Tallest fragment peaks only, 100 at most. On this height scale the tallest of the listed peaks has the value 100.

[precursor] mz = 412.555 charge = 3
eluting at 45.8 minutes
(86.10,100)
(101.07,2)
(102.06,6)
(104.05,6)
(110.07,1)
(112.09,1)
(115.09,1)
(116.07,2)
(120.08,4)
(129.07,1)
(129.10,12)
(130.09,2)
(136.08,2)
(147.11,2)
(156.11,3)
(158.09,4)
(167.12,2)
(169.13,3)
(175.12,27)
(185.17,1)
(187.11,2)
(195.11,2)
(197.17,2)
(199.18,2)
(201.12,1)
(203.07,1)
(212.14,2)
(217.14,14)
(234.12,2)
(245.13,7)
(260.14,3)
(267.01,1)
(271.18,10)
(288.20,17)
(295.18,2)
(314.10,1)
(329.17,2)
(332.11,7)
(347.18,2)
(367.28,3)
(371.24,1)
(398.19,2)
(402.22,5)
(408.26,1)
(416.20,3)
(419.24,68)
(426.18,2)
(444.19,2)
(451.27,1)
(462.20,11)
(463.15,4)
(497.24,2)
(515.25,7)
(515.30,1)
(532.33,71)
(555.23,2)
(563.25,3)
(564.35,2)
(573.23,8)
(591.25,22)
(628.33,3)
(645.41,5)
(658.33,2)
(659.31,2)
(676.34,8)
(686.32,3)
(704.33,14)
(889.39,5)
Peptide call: KMSDEIIMLR (confidence 0.99)
Modifications: none
Explained intensity: 82%
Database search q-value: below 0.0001
Protein: Outer membrane protein (FUT82_11225, A0A0B7GUJ8)
Peak annotations: 175.12 is y1, 288.20 is y2, 419.24 is y3, 532.33 is y4, 645.41 is y5, 260.14 is b2, 347.18 is b3, 462.20 is b4, 591.25 is b5, 704.33 is b6, 158.09 is y1-NH3, 271.18 is y2-NH3, 402.22 is y3-NH3, 515.30 is y4-NH3, 329.17 is b3-H2O, 444.19 is b4-H2O, 573.23 is b5-H2O, 686.32 is b6-H2O, 563.25 is a5, 676.34 is a6, 203.07 is int(SD), 217.14 is int(IM-CO), 245.13 is int(IM), 314.10 is int(SDE-H2O), 332.11 is int(SDE), 463.15 is int(MSDE), 86.10 is L/I immonium, 102.06 is E immonium, 104.05 is M immonium, 112.09 is R-NH3 immonium

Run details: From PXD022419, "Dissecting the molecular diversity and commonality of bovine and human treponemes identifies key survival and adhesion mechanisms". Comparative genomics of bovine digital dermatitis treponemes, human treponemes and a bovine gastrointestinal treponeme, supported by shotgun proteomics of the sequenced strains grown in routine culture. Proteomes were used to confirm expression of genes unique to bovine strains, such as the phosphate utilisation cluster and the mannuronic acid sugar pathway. Conditions of this sample: organism: Treponema phagedenis; material: cell pellet. Protein cleavage by trypsin. Spectra were acquired on Q Exactive.